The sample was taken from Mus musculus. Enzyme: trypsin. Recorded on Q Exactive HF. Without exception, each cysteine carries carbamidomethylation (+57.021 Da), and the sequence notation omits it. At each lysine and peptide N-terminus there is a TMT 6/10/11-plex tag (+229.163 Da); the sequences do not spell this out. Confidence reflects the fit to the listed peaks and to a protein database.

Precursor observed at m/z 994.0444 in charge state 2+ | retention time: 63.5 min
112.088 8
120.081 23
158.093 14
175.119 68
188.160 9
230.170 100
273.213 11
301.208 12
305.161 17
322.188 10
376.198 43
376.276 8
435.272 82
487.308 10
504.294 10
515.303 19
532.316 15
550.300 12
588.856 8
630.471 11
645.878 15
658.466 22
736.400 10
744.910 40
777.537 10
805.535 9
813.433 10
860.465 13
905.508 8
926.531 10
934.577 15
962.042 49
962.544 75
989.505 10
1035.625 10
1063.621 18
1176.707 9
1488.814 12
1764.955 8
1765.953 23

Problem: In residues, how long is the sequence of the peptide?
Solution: Residue count: 12.

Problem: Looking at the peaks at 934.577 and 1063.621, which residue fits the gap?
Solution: The gap equals 129.044 and corresponds to glutamate (E), which has a residue mass of 129.043.

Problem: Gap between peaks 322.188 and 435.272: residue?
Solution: Between the peaks lies a gap of 113.084, matching leucine or isoleucine (L/I), for which the residue mass is 113.084.

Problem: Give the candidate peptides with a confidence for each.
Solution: AKFEELNM(+15.99)DLFR
Confidence: high, 99%

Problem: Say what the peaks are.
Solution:
- imm(R-NH3), 112.088
- imm(F), 120.081
- y1-NH3, 158.093
- y1, 175.119
- whole tag, 230.170
- a1, 273.213
- b1, 301.208
- y2-NH3, 305.161
- y2, 322.188
- y3, 435.272
- y4, 550.300
- b6^2+, 588.856
- a2, 630.471
- b7^2+, 645.878
- b2, 658.466
- a3, 777.537
- b3, 805.535
- y7-CH4SO, 860.465
- b4, 934.577
- p-CH4SO^2+, 962.042
- p-CH4SO^2+ M+1, 962.544
- y8-CH4SO, 989.505
- a5, 1035.625
- b5, 1063.621
- b6, 1176.707
- b9-CH4SO, 1488.814

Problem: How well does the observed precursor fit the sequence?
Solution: Since the calculated m/z is 994.0398, the error works out to +4.6 ppm.

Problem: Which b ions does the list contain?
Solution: b1, b2, b3, b4, b5, b6 and b7.

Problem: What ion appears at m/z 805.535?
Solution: The peak at m/z 805.535 belongs to b3, i.e. the first 3 residues (AKF), charge 1+.

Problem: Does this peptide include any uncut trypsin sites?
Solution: The missed-cleavage count is 1, with no cut after K2.